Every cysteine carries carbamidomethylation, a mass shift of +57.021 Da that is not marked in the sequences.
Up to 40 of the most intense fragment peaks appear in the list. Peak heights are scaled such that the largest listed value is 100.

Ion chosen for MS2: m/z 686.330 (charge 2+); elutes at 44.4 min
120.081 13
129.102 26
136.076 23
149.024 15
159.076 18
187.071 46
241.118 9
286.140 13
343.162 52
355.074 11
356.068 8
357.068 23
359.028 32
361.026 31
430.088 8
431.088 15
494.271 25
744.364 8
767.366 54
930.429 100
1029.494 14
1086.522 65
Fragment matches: y_8+ 930.429, y_10+ 1086.522, y_7+ 767.366, b_4+ 343.162, b_2+ 187.071, y_4+ 494.271, immonium Y 136.076, a_2+ 159.076, y_9+ 1029.494, immonium F 120.081, b_3+ 286.140
Putative peptide: DAVGVYGTDFATR
Posterior probability: 0.99
Mods: none | Monoisotopic mass: 1370.6466 Da | Intensity explained: 69% | Backbone bonds with an ion: 6 of 12 | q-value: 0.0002 | Stretches of unproven order: D1-A2, G7-D9, F10-R13

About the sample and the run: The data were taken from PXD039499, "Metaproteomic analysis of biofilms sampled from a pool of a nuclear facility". Enzyme used for proteolysis: trypsin. The spectra were recorded on Q Exactive HF.